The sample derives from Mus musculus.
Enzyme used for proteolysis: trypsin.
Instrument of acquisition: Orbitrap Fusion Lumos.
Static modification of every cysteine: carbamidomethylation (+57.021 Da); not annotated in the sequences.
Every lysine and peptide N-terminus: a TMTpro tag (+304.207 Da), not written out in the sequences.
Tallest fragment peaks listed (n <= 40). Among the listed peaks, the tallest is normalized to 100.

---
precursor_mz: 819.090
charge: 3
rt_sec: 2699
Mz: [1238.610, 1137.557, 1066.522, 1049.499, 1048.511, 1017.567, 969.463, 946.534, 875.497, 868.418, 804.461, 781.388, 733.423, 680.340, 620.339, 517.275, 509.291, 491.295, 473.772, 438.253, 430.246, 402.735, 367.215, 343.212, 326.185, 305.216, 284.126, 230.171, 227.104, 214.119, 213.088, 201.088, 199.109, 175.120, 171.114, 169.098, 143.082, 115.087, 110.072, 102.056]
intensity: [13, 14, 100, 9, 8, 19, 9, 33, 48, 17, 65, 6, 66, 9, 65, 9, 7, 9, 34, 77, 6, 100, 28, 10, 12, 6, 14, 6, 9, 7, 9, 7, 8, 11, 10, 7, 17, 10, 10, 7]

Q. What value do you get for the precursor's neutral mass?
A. 2454.248 Da, i.e. (m/z − 1.00728) × 3.

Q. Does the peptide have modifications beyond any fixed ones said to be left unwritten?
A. No, none to report.

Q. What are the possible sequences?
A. WEIAAAAAETAPTSTYSSPAR
Estimated probability: 99%

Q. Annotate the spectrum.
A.
* 102.06 = E immonium
* 115.09 = int. AA-CO
* 143.08 = int. AA
* 169.10 = int. AP
* 171.11 = int. PT-CO
* 175.12 = y1
* 199.11 = int. PT
* 201.09 = int. AE
* 214.12 = int. AAA
* 305.22 = intact tag
* 326.19 = y3-NH3
* 343.21 = y3
* 430.25 = y4
* 491.30 = b1
* 517.28 = y5
* 620.34 = b2
* 680.34 = y6
* 733.42 = b3
* 781.39 = y7
* 804.46 = b4
* 868.42 = y8
* 875.50 = b5
* 946.53 = b6
* 969.46 = y9
* 1017.57 = b7
* 1048.51 = y10-H2O
* 1049.50 = y10-NH3
* 1066.52 = y10
* 1137.56 = y11
* 1238.61 = y12

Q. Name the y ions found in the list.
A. y1, y3, y4, y5, y6, y7, y8, y9, y10, y11 and y12.